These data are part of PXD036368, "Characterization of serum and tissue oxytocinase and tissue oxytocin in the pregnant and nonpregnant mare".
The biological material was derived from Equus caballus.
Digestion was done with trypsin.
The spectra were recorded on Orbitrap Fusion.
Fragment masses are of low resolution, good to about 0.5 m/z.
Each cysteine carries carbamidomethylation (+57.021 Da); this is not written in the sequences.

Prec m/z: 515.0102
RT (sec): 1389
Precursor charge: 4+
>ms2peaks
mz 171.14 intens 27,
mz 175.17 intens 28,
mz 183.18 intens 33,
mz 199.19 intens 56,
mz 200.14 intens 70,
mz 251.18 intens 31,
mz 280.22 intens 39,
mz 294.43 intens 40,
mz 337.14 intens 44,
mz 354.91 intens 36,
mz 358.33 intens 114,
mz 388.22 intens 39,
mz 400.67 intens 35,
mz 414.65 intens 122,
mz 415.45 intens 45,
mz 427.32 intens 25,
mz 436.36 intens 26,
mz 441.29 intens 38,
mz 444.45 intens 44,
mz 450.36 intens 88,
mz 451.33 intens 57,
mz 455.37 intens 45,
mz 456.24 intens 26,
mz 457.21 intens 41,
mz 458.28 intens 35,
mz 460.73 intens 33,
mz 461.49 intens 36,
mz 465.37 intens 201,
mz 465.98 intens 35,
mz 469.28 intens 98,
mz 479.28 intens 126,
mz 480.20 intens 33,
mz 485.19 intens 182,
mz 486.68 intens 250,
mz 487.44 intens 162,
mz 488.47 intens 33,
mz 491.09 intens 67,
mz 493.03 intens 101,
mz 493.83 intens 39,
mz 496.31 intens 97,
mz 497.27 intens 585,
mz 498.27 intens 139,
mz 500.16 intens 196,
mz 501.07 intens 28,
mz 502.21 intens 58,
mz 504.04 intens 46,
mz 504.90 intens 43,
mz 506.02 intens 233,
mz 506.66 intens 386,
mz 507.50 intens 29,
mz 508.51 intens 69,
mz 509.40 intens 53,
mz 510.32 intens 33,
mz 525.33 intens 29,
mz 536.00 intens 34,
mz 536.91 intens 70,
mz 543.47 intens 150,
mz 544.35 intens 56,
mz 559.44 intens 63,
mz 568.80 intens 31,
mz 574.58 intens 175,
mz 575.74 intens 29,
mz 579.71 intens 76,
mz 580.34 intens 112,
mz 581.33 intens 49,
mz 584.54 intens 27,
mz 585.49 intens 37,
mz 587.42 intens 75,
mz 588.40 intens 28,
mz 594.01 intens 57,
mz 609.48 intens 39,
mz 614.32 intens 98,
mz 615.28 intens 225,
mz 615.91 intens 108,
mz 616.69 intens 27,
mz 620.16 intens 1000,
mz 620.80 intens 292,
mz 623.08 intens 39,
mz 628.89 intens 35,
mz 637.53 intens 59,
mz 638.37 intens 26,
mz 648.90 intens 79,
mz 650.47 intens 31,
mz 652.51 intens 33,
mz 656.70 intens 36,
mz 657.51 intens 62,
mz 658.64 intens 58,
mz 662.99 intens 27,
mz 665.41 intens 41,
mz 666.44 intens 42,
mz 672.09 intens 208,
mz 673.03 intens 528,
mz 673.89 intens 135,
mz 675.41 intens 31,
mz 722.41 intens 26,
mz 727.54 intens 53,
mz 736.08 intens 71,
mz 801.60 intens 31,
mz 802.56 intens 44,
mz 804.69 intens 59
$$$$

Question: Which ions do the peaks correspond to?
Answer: y1 = 175.17, y4 = 580.34, y7++ = 486.68, y10++ = 615.28, y11++ = 672.09, y14+++ = 574.58, y15+++ = 620.16, b2 = 200.14, b3 = 337.14, b6++ = 358.33, b7++ = 414.65, b10++ = 543.47, b8++ or b4 = 450.36, y4 isotope = 581.33

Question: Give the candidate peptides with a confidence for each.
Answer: {"AQHLHQLAADTYKEFER": "near certain, 99%"}

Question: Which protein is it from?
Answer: Somatotropin (GH1, P01245), residues 43 to 59; the same sequence is also encoded elsewhere (other genes: 5).

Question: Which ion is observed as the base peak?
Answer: It is y15+++ at m/z 620.16: the last 15 residues (HLHQLAADTYKEFER), charge 3+.